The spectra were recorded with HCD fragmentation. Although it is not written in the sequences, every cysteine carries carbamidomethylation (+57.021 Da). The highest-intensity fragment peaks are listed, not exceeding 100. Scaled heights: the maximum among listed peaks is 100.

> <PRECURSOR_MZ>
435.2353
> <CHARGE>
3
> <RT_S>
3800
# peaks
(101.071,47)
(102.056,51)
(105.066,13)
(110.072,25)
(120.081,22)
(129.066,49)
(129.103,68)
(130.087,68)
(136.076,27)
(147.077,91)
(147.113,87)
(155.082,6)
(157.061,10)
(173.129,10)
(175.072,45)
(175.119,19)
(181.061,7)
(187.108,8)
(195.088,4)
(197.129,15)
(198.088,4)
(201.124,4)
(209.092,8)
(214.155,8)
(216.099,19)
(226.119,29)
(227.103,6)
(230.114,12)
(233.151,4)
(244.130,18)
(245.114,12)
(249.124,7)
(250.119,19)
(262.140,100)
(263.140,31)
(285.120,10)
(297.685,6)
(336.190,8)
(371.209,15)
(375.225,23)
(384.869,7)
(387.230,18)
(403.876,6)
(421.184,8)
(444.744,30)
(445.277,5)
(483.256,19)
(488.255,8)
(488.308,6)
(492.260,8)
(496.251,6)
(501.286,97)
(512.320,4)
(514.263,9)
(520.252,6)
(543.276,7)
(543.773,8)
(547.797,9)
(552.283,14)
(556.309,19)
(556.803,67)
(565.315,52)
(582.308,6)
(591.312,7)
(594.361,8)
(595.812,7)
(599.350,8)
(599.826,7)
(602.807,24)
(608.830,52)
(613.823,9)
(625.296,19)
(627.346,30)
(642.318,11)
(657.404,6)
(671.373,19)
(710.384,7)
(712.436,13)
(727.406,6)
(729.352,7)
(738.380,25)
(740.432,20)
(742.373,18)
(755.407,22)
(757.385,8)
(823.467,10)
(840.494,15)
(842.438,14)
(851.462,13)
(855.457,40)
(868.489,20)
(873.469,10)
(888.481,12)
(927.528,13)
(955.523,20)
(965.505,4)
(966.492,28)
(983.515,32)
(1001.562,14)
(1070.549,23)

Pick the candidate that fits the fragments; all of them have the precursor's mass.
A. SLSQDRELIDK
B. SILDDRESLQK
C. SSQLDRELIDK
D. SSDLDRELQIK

Chosen: C (SSQLDRELIDK). b and y ions matched: 10 for A, 4 for B, 12 for C and 4 for D.

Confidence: near certain, 99%
Fragment matches: 101.07 = Imm-Q, 102.06 = Imm-E, 129.10 = y1-18, 130.09 = y1-17, 147.08 = a2, 147.11 = y1, 157.06 = b2-18, 175.07 = b2, 198.09 = SQ-18 internal, 216.10 = SQ internal, 244.13 = y2-18, 245.11 = y2-17, 262.14 = y2, 285.12 = b3-18, 375.23 = y3, 387.23 = y6(2+), 444.74 = y7(2+), 488.31 = y4, 501.29 = y8(2+), 512.32 = RELI internal, 514.26 = LDRE internal, 556.31 = y9-18(2+), 556.80 = y9-17(2+), 565.32 = y9(2+), 599.83 = y10-18(2+), 608.83 = y10(2+), 888.48 = y7, 1001.56 = y8